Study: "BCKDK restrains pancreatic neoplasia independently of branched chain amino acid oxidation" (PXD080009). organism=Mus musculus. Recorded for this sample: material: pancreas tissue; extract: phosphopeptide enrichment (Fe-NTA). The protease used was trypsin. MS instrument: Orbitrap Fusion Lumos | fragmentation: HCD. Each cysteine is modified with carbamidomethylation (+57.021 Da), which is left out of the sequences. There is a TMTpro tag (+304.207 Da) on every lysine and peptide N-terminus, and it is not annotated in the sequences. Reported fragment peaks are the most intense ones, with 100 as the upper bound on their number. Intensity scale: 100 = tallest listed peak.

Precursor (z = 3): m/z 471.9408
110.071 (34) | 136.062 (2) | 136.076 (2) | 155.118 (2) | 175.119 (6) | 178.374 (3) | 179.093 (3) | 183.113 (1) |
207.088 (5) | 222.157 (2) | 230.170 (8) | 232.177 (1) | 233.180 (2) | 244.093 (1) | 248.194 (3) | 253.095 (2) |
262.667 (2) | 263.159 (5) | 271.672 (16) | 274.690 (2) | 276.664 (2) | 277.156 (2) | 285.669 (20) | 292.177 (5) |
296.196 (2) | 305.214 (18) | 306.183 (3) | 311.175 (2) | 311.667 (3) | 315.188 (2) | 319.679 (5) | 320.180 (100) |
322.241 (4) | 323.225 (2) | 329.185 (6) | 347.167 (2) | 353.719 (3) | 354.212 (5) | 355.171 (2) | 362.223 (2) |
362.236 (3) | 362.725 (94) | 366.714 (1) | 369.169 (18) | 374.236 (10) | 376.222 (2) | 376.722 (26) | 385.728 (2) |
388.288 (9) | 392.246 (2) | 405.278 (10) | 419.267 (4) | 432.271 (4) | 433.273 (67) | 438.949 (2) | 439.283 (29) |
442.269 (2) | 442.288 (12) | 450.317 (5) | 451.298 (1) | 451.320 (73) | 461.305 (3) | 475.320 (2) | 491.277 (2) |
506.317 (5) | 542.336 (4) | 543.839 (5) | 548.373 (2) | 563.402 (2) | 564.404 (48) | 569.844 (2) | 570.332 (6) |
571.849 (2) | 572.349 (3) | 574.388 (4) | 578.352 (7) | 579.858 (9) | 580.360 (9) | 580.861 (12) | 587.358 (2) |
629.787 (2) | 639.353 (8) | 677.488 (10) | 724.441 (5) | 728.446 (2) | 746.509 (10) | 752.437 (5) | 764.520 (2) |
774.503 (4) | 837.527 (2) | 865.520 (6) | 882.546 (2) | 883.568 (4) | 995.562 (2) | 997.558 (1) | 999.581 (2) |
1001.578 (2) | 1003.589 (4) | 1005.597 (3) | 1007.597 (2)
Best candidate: AGHS(ph)LIK, 95%
Modified residues: phosphorylation on S4; Elemental formula: C48[13C]14H107N12[15N]4O18P; Monoisotopic mass: 1412.8038 Da; Explained intensity: 59%; Measured neutral mass: 1412.801 Da; Order taken from the database: A1-G2
Identified fragments: Imm-H = 110.071, b3-H2O++ = 276.664, b3++ = 285.669, whole tag = 305.214, b4-H3PO4++ = 320.180, b4++ = 369.169, b5-H3PO4++ = 376.722, a2 = 405.278, b2 = 433.273, precursor-H3PO4+++ = 439.283, y5-H3PO4++ = 442.288, y1 = 451.320, y5++ = 491.277, a3 = 542.336, y2 = 564.404, b3 = 570.332, b4-H3PO4 = 639.353, y3 = 677.488, y4-H3PO4 = 746.509, b5-H3PO4 = 752.437, b6-H3PO4 = 865.520, y5-H3PO4 = 883.568